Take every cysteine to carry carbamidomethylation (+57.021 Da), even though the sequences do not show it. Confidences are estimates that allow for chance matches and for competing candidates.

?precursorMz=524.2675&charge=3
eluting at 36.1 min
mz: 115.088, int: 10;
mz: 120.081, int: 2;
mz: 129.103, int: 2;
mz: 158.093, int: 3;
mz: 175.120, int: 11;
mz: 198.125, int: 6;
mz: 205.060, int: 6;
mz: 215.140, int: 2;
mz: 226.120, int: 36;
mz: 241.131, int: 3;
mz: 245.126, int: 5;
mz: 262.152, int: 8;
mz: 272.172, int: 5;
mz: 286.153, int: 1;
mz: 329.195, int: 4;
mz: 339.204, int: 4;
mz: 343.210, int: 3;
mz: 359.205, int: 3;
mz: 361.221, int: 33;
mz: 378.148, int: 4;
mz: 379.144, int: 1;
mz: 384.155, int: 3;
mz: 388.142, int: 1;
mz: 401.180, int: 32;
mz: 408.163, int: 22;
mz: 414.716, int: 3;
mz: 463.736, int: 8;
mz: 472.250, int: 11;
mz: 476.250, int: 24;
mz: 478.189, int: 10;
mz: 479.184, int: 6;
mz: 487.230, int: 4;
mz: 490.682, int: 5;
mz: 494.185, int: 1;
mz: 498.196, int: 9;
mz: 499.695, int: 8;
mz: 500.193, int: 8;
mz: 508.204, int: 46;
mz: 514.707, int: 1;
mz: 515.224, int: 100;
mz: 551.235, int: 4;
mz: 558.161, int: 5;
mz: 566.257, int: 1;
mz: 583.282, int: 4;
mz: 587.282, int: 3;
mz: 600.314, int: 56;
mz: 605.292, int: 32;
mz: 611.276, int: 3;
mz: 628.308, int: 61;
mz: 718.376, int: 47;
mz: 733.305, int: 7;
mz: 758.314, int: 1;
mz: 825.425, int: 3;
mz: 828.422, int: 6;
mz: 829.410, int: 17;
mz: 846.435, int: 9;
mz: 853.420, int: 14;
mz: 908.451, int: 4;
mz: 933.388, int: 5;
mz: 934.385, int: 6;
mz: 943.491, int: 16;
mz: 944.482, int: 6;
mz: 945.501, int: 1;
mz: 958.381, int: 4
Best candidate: REDNIPQLEDVSR
Confidence in the match: 0.99
Mods: none | Share of listed intensity explained: 74% | Protein's organism: Homo sapiens | Order not fixed by the main ion series: R1-E2
Explained peaks:
mz: 115.088, int: 10 n/a;
mz: 120.081, int: 2 n/a;
mz: 129.103, int: 2 n/a;
mz: 158.093, int: 3 y1-NH3;
mz: 175.120, int: 11 y1;
mz: 198.125, int: 6 int PQ-CO;
mz: 205.060, int: 6 n/a;
mz: 215.140, int: 2 n/a;
mz: 226.120, int: 36 int PQ;
mz: 241.131, int: 3 n/a;
mz: 245.126, int: 5 y2-NH3;
mz: 262.152, int: 8 y2;
mz: 272.172, int: 5 n/a;
mz: 286.153, int: 1 b2;
mz: 329.195, int: 4 n/a;
mz: 339.204, int: 4 int IPQ;
mz: 343.210, int: 3 y3-H2O;
mz: 359.205, int: 3 n/a;
mz: 361.221, int: 33 y3;
mz: 378.148, int: 4 n/a;
mz: 379.144, int: 1 n/a;
mz: 384.155, int: 3 b3-NH3;
mz: 388.142, int: 1 n/a;
mz: 401.180, int: 32 b3;
mz: 408.163, int: 22 n/a;
mz: 414.716, int: 3 y7-H2O++;
mz: 463.736, int: 8 y8-NH3++;
mz: 472.250, int: 11 y8++;
mz: 476.250, int: 24 y4;
mz: 478.189, int: 10 n/a;
mz: 479.184, int: 6 n/a;
mz: 487.230, int: 4 a4;
mz: 490.682, int: 5 n/a;
mz: 494.185, int: 1 n/a;
mz: 498.196, int: 9 b4-NH3;
mz: 499.695, int: 8 n/a;
mz: 500.193, int: 8 n/a;
mz: 508.204, int: 46 n/a;
mz: 514.707, int: 1 n/a;
mz: 515.224, int: 100 b4;
mz: 551.235, int: 4 n/a;
mz: 558.161, int: 5 n/a;
mz: 566.257, int: 1 n/a;
mz: 583.282, int: 4 n/a;
mz: 587.282, int: 3 y5-H2O;
mz: 600.314, int: 56 a5;
mz: 605.292, int: 32 y5;
mz: 611.276, int: 3 b5-NH3;
mz: 628.308, int: 61 b5;
mz: 718.376, int: 47 y6;
mz: 733.305, int: 7 n/a;
mz: 758.314, int: 1 n/a;
mz: 825.425, int: 3 a7;
mz: 828.422, int: 6 y7-H2O;
mz: 829.410, int: 17 y7-NH3;
mz: 846.435, int: 9 y7;
mz: 853.420, int: 14 b7;
mz: 908.451, int: 4 n/a;
mz: 933.388, int: 5 n/a;
mz: 934.385, int: 6 n/a;
mz: 943.491, int: 16 y8;
mz: 944.482, int: 6 n/a;
mz: 945.501, int: 1 n/a;
mz: 958.381, int: 4 n/a

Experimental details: The biological source of the sample is Homo sapiens. Fragmented using HCD.